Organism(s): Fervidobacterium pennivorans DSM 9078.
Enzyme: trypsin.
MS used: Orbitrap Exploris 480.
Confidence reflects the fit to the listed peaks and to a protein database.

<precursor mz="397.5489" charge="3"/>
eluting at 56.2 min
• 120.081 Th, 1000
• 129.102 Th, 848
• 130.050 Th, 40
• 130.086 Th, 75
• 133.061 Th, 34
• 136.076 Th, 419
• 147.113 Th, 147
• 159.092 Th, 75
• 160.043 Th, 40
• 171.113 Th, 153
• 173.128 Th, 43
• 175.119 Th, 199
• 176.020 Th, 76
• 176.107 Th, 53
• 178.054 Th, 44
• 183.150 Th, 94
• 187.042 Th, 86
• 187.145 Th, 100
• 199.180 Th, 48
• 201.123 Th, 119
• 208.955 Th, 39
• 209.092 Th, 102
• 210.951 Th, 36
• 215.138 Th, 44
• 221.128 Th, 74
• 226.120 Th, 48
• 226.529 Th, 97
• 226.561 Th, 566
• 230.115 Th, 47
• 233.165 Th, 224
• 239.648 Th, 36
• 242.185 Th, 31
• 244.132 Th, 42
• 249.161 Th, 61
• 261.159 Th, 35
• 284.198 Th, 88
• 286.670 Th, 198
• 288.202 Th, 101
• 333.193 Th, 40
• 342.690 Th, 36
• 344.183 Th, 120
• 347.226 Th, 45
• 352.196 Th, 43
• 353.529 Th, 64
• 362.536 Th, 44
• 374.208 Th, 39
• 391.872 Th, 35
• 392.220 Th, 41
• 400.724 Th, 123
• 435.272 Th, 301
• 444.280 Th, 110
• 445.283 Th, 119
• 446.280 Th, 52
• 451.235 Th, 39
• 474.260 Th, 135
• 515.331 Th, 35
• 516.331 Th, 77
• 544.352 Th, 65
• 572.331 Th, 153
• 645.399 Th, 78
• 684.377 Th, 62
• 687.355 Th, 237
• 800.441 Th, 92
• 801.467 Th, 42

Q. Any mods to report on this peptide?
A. The answer is no.

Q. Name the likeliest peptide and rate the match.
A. DKFLDHFIR, probability 99%

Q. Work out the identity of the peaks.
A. 175.119 -> y1, 288.202 -> y2, 435.272 -> y3, 572.331 -> y4, 286.670 -> y4++, 687.355 -> y5, 344.183 -> y5++, 800.441 -> y6, 400.724 -> y6++, 474.260 -> y7++, 244.132 -> b2, 226.120 -> b2-H2O, 391.872 -> parent-NH3+++, 120.081 -> immonium F

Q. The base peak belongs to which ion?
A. The m/z 120.081 peak is immonium F, meaning the immonium ion of phenylalanine.

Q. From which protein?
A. ABC-type dipeptide/oligopeptide/nickel transport system, permease component (Ferpe_0613, H9UB50), residues 130 to 138.